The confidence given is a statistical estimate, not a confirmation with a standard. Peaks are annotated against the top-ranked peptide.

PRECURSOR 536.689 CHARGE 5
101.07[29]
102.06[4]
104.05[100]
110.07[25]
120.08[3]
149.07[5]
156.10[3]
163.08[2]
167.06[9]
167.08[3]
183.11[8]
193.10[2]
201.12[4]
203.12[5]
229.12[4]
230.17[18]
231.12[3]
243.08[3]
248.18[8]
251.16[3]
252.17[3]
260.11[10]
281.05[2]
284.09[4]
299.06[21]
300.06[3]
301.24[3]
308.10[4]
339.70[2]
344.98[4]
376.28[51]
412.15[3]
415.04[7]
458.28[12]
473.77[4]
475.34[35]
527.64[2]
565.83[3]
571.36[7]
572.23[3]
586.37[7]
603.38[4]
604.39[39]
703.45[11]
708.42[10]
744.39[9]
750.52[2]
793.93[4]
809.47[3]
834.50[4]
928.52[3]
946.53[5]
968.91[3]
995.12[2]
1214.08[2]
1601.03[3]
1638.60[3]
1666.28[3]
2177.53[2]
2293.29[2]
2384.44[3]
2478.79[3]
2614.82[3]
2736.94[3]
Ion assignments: 376.28: y1 +K(tmt) | 475.34: y2 +V | 604.39: y3 +E | 703.45: y4 +V | 834.50: y5 +M | 458.28: b2 +(tmt)-VE | 571.36: b3 +L | 708.42: b4 +H | 809.47: b5 +T | 946.53: b6 +H | 473.77: b6 2+ | 565.83: b8 2+ +LA | 744.39: b12 2+ | 793.93: b13 2+ +V | 586.37: y3-H2O | 928.52: b6-H2O | 301.24: a1 | 201.12: internal VE-CO | 203.12: internal VM-CO | 229.12: internal VE | 231.12: internal VM | 260.11: internal MQ | 101.07: Imm-Q | 102.06: Imm-E | 104.05: Imm-M | 110.07: Imm-H | 230.17: cleaved tag
Possible identities:
#1 (tmt)-VELHTHLAGQDGVMQMVEVK(tmt) | strong
Modifications: a TMT 6/10/11-plex tag on the N-terminus and a TMT 6/10/11-plex tag on K20
Chemical formula: C111[13C]8H197N29[15N]2O34S2
Intensity explained: 74%
Backbone bonds with an ion: 13 of 19
Protein's organism: Cereibacter sphaeroides
Measured neutral mass: 2678.409 Da
Residues the ladder does not order: V1-E2, L7-A8, G9-G12, M14-Q15

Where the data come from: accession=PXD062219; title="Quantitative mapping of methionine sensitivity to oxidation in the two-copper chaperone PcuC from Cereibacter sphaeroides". Biological source: Cereibacter sphaeroides. The study asks whether copper-coordinating methionines of the periplasmic copper chaperone PcuC differ in oxidation sensitivity from non-coordinating ones, and whether copper binding changes this. Purified apo or copper-loaded PcuC was oxidised with 18O-labelled hydrogen peroxide over time or labelled with a methionine-specific oxaziridine probe at increasing doses. Per-residue oxidation was quantified by TMT-multiplexed LC-MS/MS in triplicate. Conditions of this sample: material: purified recombinant protein (PcuC). Digestion was done with trypsin. Measurements were performed with Q Exactive as the instrument.